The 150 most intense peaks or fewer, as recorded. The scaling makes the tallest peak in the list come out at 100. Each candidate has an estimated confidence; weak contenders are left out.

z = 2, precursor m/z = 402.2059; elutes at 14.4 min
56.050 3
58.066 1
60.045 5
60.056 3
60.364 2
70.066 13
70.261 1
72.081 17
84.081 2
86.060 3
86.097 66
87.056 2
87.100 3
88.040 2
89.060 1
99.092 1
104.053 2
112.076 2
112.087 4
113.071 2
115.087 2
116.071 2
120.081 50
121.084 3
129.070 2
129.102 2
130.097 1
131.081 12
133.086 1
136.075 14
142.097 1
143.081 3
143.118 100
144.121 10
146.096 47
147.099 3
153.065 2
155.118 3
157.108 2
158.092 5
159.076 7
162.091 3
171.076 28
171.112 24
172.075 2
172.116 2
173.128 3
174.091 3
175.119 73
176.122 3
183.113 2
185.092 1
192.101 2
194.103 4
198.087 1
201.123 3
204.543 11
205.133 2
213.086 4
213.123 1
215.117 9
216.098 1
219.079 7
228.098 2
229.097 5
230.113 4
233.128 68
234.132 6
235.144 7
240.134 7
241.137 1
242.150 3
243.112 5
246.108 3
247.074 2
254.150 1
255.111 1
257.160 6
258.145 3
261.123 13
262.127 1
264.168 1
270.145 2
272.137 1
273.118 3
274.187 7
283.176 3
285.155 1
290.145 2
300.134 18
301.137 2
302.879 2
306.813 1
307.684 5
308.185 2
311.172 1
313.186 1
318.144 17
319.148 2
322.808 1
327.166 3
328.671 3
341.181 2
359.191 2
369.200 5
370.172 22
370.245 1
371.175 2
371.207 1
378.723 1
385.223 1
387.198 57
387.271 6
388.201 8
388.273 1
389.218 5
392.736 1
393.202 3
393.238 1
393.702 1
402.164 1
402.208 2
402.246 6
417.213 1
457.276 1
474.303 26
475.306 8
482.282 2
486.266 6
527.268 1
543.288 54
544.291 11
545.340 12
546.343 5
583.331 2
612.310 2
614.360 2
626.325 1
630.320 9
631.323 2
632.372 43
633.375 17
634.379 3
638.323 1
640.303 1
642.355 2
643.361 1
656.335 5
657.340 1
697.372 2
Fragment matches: 175.119 = y1, 233.128 = a2, 387.198 = y3, 543.288 = y5, 370.172 = y3-NH3, 300.134 = b3-H2O, 72.081 = imm(V), 318.144 = b3, 136.075 = imm(Y), 261.123 = b2, 70.066 = imm(P), 544.291 = y5 M+1, 388.201 = y3 M+1, 486.266 = y4, 234.132 = a2 M+1, 243.112 = b2-H2O, 389.218 = a4, 158.092 = y1-NH3, 112.087 = imm(R-NH3), 176.122 = y1 M+1, 393.202 = precursor-H2O^2+, 273.118 = y2-NH3, 290.145 = y2, 157.108 = y1-H2O, 371.175 = y3-NH3 M+1, 402.208 = precursor^2+, 319.148 = b3 M+1, 88.040 = imm(D), 301.137 = b3-H2O M+1, 272.137 = y2-H2O, 254.150 = internal PGV, 393.702 = precursor-H2O^2+ M+1, 417.213 = b4, 262.127 = b2 M+1
What it could be: {"YPGVPDR": "98%"}
Elemental formula: C36H54N10O11 | Theoretical neutral mass: 802.3974 Da | Mass error: -0.1 ppm | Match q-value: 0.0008
Looks chimeric with: DMYVNTIGHR (3+, m/z 402.53): 247.074 = b2, 369.200 = y3, 482.282 = y4, 583.331 = y5, 697.372 = y6

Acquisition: Species: Mus musculus. Conditions of this sample: treatment: IgG control pull-down. Proteolysis: trypsin. Instrument used: Q Exactive. Fragmentation used: HCD.